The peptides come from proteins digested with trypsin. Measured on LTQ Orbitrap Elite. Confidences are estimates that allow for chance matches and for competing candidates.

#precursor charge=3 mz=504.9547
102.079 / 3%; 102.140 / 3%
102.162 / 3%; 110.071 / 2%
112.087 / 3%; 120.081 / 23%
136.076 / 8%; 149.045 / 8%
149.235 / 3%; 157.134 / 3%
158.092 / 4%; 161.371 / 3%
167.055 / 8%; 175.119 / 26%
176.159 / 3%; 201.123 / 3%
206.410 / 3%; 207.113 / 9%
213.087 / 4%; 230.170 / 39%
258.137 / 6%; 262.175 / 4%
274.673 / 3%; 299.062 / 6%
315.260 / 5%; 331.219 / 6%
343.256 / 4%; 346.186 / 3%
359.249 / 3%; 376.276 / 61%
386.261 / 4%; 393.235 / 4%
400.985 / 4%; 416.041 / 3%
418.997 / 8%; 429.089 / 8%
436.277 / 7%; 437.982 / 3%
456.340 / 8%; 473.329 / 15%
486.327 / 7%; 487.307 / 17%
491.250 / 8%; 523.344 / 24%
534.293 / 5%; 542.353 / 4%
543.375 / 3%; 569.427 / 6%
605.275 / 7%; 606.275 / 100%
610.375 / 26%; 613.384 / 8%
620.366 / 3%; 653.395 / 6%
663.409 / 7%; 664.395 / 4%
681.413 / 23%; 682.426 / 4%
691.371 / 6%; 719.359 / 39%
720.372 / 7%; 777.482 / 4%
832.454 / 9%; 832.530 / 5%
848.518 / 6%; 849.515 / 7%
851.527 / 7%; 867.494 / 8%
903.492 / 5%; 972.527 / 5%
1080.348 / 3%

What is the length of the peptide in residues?
9 residues long.

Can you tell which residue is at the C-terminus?
K, lysine.

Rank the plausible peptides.
(tmt)-TC(cam)DILASFK(tmt) (firm)

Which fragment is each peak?
376.276 -> y1, 523.344 -> y2, 262.175 -> y2 2+, 610.375 -> y3, 681.413 -> y4, 331.219 -> b1, 491.250 -> b2, 606.275 -> b3, 719.359 -> b4, 359.249 -> y1-NH3, 663.409 -> y4-H2O, 664.395 -> y4-NH3, 120.081 -> imm. F, 230.170 -> tag ion

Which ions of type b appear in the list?
b1, b2, b3 and b4.

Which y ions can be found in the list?
y1, y2, y3 and y4.

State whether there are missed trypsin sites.
No.